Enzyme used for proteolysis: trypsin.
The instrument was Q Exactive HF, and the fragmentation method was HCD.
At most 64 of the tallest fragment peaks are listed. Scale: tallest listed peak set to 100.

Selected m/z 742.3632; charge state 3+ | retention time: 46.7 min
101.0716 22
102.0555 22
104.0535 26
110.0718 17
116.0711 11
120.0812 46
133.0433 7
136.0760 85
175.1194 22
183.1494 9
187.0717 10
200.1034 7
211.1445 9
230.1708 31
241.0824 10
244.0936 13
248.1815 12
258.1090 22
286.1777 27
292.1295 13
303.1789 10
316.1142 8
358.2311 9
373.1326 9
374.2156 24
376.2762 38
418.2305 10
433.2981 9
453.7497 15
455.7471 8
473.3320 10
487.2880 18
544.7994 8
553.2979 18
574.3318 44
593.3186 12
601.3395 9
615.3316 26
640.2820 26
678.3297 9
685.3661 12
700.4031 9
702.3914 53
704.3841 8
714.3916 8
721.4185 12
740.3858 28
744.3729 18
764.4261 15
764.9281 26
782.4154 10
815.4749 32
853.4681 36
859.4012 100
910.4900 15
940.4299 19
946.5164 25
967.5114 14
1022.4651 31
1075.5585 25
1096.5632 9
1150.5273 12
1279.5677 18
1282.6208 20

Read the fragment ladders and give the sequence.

The precursor ion (m/z 742.3632, charge 3+) has a neutral mass of 2224.068 Da.

The y-ion series, read from the C-terminus, with a start of 19.018 (water plus a proton):
y1 175.1194: +156.1016 = R
y2 303.1789: +128.0595 = Q
y3 374.2156: +71.0367 = A
y5 574.3318: +200.1162 = a gap that may be L/I + S, or T + V (this step gives no order)
y6 702.3914: +128.0596 = Q
y7 815.4749: +113.0835 = L/I
y8 946.5164: +131.0415 = M
y9 1075.5585: +129.0421 = E
Last y ion to MH+: 1149.52 = an unread stretch

b ladder, read from the N-terminal end, beginning with a proton (1.007):
b1 358.2311: +357.2238 = Q with the terminal +229.16
b3 615.3316: +257.1005 = a gap that may be A + W, or C(+57.02) + P, or E + Q (this step gives no order)
b4 744.3729: +129.0413 = E
b5 859.4012: +115.0283 = D
b6 1022.4651: +163.0639 = Y
b7 1150.5273: +128.0622 = Q
b8 1279.5677: +129.0404 = E

Sequence with mass gaps: [TMT6plex]-Q{257.1005}EDYQEMLQ{200.1162}AQR. L stands for leucine or isoleucine, which have the same mass.

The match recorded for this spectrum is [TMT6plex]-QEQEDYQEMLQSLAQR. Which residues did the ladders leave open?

EQ weighs 257.101, for the gap of 257.1005.
SL weighs 200.116, for the gap of 200.1162.
The whole peptide comes to 2224.063 Da, against 2224.068 measured.

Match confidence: 99%
Fragment assignments: [(175.1194, "y1"), (303.1789, "y2"), (374.2156, "y3"), (574.3318, "y5"), (702.3914, "y6"), (815.4749, "y7"), (946.5164, "y8"), (1075.5585, "y9"), (358.2311, "b1"), (615.3316, "b3"), (744.3729, "b4"), (859.4012, "b5"), (1022.4651, "b6"), (1150.5273, "b7"), (1279.5677, "b8"), (685.3661, "y6-NH3"), (200.1034, "internal AQ"), (258.1090, "internal EQ"), (292.1295, "internal YQ"), (101.0716, "immonium Q"), (102.0555, "immonium E"), (104.0535, "immonium M"), (136.0760, "immonium Y"), (230.1708, "tag ion")]